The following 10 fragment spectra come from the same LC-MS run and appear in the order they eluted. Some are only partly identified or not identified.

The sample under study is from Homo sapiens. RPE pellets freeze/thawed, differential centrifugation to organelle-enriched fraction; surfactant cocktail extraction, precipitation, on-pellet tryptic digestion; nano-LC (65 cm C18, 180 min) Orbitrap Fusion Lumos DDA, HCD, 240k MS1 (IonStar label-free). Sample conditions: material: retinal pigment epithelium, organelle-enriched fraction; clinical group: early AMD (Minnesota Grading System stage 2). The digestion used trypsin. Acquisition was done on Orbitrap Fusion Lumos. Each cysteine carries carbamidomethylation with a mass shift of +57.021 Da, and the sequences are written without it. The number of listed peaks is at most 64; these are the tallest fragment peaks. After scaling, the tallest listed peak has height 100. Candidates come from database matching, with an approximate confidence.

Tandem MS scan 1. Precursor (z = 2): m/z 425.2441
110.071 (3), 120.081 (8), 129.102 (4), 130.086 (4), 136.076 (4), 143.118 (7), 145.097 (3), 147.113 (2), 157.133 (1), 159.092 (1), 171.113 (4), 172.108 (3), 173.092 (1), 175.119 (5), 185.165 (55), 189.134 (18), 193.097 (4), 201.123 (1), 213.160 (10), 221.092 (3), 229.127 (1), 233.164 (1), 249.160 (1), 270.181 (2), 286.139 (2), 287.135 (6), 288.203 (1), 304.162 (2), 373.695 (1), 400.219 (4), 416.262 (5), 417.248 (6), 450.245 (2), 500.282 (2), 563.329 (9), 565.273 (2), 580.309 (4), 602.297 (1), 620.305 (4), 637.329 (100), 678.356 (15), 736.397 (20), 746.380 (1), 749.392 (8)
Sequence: LVGYLDR[+14.0157]
Match probability: 0.85
Monoisotopic mass: 848.4756 Da
Error: -2.3 ppm
Matched intensity: 72%
Protein match: Prosaposin (PSAP, P07602)
Protein positions: 415-421
Residues the ladder does not order: none
Ion assignments: y1+ +R[+14.0157] at 189.134, y2+ +D at 304.162, y3+ +L at 417.248, y4+ +Y at 580.309, y5+ +G at 637.329, y6+ +V at 736.397, b2+ +LV at 213.160, b3+ +G at 270.181, y1-NH3+ at 172.108, y2-NH3+ at 287.135, y3-NH3+ at 400.219, y5-NH3+ at 620.305, a2+ at 185.165, internal GY-CO at 193.097, internal GY at 221.092, Y immonium at 136.076

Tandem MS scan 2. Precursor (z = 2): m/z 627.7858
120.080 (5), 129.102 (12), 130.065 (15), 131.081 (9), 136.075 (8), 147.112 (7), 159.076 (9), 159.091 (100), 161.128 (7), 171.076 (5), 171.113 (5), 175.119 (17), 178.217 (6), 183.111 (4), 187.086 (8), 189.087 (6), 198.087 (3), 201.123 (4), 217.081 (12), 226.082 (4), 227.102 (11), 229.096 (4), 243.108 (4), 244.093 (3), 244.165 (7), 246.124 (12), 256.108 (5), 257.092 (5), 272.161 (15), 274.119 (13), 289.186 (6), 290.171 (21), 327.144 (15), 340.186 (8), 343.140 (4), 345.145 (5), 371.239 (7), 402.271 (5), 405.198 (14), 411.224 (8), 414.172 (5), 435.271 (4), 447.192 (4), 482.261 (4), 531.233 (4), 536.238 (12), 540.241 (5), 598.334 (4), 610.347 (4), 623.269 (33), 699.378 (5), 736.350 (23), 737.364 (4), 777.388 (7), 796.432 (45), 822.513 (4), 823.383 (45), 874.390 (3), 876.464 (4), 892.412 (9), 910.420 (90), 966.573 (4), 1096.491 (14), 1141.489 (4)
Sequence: ASWSSLSMDE[+14.0157]K
Match probability: 0.90
Monoisotopic mass: 1253.5598 Da
Error: -2.2 ppm
Matched intensity: 63%
Protein match: Cytochrome c oxidase subunit 4 isoform 1, mitochondrial (COX4I1, P13073)
Protein positions: 68-78
Residues the ladder does not order: A1-S2
Ion assignments: y1+ +K at 147.112, y2+ +E[+14.0157] at 290.171, y3+ +D at 405.198, y4+ +M at 536.238, y5+ +S at 623.269, y6+ +L at 736.350, y7+ +S at 823.383, y8+ +S at 910.420, y9+ +W at 1096.491, b2+ +AS at 159.076, y1-H2O+ at 129.102, y2-H2O+ at 272.161, y8-H2O+ at 892.412, y8-NH3++ at 447.192, y9-NH3++ at 540.241, b3-H2O+ at 327.144, b4-H2O+ at 414.172, a2+ at 131.081, internal SL-H2O at 183.111, internal SL at 201.123, internal SW-CO at 246.124, internal SW-H2O at 256.108, internal SW at 274.119, W immonium at 159.091

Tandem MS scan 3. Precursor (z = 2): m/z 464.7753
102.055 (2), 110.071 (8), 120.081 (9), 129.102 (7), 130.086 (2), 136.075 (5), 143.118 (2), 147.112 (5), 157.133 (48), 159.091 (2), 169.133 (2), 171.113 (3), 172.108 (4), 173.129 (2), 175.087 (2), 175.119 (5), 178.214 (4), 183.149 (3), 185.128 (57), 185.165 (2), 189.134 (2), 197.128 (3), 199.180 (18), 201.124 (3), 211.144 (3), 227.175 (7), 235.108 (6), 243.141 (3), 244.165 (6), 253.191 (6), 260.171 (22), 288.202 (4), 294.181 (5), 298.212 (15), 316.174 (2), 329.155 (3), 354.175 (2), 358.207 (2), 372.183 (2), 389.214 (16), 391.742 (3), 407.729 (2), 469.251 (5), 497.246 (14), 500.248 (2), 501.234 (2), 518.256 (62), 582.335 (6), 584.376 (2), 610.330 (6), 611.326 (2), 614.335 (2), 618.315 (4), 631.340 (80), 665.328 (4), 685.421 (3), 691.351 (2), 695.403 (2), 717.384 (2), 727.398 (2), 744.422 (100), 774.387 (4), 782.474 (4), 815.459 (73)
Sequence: IALLEEAR[+14.0157]
Match probability: 0.90
Monoisotopic mass: 927.5389 Da
Error: -3.1 ppm
Matched intensity: 75%
Residues the ladder does not order: none
Ion assignments: y1+ +R[+14.0157] at 189.134, y2+ +A at 260.171, y3+ +E at 389.214, y4+ +E at 518.256, y5+ +L at 631.340, y5++ at 316.174, y6+ +L at 744.422, y7+ +A at 815.459, b2+ +IA at 185.128, b3+ +L at 298.212, y1-NH3+ at 172.108, y2-NH3+ at 243.141, y3-NH3+ at 372.183, y4-H2O+ at 500.248, y4-NH3+ at 501.234, y6-NH3+ at 727.398, a2+ at 157.133, internal LL-CO at 199.180, internal LL at 227.175, E immonium at 102.055

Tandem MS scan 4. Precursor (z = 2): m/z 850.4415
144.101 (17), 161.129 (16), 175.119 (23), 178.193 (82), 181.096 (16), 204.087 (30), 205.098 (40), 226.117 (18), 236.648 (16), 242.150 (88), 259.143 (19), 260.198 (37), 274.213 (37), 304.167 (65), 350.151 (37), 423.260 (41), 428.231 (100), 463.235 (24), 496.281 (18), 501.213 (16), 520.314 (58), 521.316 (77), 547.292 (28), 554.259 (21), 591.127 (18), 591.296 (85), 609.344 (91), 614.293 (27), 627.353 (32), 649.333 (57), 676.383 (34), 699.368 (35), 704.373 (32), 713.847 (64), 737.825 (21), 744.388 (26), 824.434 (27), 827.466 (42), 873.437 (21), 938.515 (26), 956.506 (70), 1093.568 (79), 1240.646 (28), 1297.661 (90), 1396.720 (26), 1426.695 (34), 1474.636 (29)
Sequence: none found

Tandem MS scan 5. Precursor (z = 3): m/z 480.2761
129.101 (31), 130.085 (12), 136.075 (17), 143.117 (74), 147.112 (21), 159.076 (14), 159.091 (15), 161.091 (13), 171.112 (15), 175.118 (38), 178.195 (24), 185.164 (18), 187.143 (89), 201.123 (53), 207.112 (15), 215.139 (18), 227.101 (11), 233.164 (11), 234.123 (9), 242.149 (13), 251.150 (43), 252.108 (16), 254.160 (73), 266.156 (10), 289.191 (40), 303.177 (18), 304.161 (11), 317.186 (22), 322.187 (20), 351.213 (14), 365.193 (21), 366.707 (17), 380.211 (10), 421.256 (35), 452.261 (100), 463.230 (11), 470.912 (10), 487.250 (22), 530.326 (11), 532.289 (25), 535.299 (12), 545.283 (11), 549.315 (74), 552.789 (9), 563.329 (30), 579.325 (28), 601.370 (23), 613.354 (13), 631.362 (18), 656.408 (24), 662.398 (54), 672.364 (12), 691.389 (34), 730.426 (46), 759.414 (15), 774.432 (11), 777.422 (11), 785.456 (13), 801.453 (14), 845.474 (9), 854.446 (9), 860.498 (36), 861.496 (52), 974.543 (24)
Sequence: TLLHNPTLQVFR
Match probability: 0.99
Monoisotopic mass: 1437.8092 Da
Error: -1.9 ppm
Matched intensity: 31%
Protein match: Receptor for retinol uptake STRA6 (STRA6, Q9BX79)
Protein positions: 644-655
Cleavage: one end was not made by the enzyme
Residues the ladder does not order: T1-L2, L3-H4, P6-T7
Ion assignments: y1+ +R at 175.118, y2+ +F at 322.187, y3+ +V at 421.256, y4+ +Q at 549.315, y5+ +L at 662.398, y7+ +PT at 860.498, y8+ +N at 974.543, b2+ +TL at 215.139, b5+ +LHN at 579.325, b7+ +PT at 777.422, y4-NH3+ at 532.289, b7-H2O+ at 759.414, b7-H2O++ at 380.211, a2+ at 187.143, internal LHN at 365.193

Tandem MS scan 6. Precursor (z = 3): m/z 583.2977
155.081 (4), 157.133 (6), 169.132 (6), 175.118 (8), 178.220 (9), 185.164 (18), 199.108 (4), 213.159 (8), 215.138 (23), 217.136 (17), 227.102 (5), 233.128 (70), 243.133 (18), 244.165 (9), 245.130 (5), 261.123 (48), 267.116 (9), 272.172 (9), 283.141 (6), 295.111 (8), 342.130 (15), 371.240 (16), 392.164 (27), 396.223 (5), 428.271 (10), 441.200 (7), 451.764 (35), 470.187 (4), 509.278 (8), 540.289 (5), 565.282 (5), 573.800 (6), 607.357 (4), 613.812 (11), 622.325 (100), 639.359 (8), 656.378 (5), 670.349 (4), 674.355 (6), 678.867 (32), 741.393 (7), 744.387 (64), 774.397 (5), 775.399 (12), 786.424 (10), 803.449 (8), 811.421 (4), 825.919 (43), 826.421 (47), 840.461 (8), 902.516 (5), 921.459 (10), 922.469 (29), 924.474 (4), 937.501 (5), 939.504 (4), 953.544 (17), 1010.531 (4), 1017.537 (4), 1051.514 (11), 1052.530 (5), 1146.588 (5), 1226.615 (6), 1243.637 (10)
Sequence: PYMLPEDVFVERPR
Match probability: 0.99
Monoisotopic mass: 1746.8763 Da
Error: -2.9 ppm
Matched intensity: 71%
Protein match: Protein EFR3 homolog B (EFR3B, Q9Y2G0)
Protein positions: 628-641
Cleavage: one end was not made by the enzyme
Residues the ladder does not order: V10-E11
Ion assignments: y1+ +R at 175.118, y2+ +P at 272.172, y3+ +R at 428.271, y5+ +VE at 656.378, y6+ +F at 803.449, y7+ +V at 902.516, y7++ at 451.764, y8+ +D at 1017.537, y8++ at 509.278, y9+ +E at 1146.588, y9++ at 573.800, y10+ +P at 1243.637, y10++ at 622.325, y11++ +L at 678.867, y12++ +M at 744.387, y13++ +Y at 825.919, b2+ +PY at 261.123, b3+ +M at 392.164, y4-NH3+ at 540.289, y5-NH3+ at 639.359, y6-NH3+ at 786.424, y9-NH3++ at 565.282, y10-NH3+ at 1226.615, y10-NH3++ at 613.812, y11-NH3++ at 670.349, a2+ at 233.128, internal PE-CO at 199.108, internal ML-CO at 217.136, internal PE at 227.102, internal ML at 245.130, internal YM-CO at 267.116, internal YM at 295.111, internal PED at 342.130, internal PEDV at 441.200, y13++ isotope at 826.421

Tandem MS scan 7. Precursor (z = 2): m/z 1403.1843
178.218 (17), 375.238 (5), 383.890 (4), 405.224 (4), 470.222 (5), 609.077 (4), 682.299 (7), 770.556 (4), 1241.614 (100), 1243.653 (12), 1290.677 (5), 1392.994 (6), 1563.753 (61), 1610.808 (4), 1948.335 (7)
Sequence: not identified

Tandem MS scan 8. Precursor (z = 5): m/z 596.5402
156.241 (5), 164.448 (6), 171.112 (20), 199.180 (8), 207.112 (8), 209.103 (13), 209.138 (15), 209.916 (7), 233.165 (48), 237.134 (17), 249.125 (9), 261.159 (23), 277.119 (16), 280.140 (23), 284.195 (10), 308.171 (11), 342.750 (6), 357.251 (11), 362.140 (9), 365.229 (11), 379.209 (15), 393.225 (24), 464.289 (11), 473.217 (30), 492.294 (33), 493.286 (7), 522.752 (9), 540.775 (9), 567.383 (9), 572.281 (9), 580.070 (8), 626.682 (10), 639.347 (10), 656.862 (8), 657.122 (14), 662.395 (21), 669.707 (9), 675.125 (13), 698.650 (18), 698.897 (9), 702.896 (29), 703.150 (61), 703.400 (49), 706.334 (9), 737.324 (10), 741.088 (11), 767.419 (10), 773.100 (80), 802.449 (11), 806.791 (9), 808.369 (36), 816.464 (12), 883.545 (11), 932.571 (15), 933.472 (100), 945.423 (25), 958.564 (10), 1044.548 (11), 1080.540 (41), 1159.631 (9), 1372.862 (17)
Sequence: GILAAHVPTLQVLRPGLVVVHAEDGTTSK
Match probability: 0.90
Monoisotopic mass: 2977.6713 Da
Error: -2.2 ppm
Matched intensity: 30%
Protein match: ATP synthase F(1) complex subunit delta, mitochondrial (ATP5F1D, P30049)
Protein positions: 68-96
Cleavage: one end was not made by the enzyme
Residues the ladder does not order: G1-I2, A4-V7, P8-Q11, V12-V18, E23-K29
Ion assignments: y7+ at 737.324, y8+ +A at 808.369, y9+ +H at 945.423, y9++ at 473.217, y10++ +V at 522.752, y11++ +V at 572.281, y18+++ at 626.682, y22+++ at 773.100, b2+ +GI at 171.112, b3+ +L at 284.195, b7+ at 662.395, internal AAH at 280.140, internal AHV at 308.171, internal AAHV at 379.209, internal LAAH at 393.225

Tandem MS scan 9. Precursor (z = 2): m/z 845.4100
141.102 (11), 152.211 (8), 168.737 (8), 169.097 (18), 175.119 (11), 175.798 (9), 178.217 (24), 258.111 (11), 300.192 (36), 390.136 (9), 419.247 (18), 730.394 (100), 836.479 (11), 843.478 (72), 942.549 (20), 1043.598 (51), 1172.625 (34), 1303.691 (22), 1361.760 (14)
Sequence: GAEEMETVIPVDVMR[+14.0157]
Match probability: 0.55
Could also be: GAEEMETVIPVD[+14.0157]VMR (prob. 0.20)
Ion assignments (top candidate): y3+ +VMR[+14.0157] at 419.247, y6+ +PVD at 730.394, y7+ +I at 843.478, y8+ +V at 942.549, y9+ +T at 1043.598, y10+ +E at 1172.625, y11+ +M at 1303.691, b3+ +GAE at 258.111, internal EEM at 390.136

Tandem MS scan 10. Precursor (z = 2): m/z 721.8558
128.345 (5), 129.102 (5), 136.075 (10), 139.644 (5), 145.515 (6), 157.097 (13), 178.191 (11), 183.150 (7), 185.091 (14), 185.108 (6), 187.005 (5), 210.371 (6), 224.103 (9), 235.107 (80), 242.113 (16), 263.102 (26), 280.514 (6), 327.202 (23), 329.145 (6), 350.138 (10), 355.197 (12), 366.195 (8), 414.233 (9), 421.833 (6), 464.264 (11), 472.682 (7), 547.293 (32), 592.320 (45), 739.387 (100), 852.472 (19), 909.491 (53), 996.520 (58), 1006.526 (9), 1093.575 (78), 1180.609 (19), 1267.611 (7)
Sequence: DFSPSGIFGAFQR[+14.0157]
Match probability: 0.85
Monoisotopic mass: 1441.6990 Da
Error: -1.4 ppm
Matched intensity: 81%
Protein match: ATP synthase F(0) complex subunit f, mitochondrial (ATP5MF, P56134)
Protein positions: 34-46
Residues the ladder does not order: D1-F2, G9-A10, F11-R13
Ion assignments: y3+ +FQR[+14.0157] at 464.264, y5+ +GA at 592.320, y6+ +F at 739.387, y7+ +I at 852.472, y8+ +G at 909.491, y9+ +S at 996.520, y10+ +P at 1093.575, y10++ at 547.293, y11+ +S at 1180.609, b2+ +DF at 263.102, b3+ +S at 350.138, a2+ at 235.107, internal SP-CO at 157.097, internal SP at 185.091, internal PSG-H2O at 224.103, internal PSG at 242.113, internal SPSG at 329.145, internal PSGI at 355.197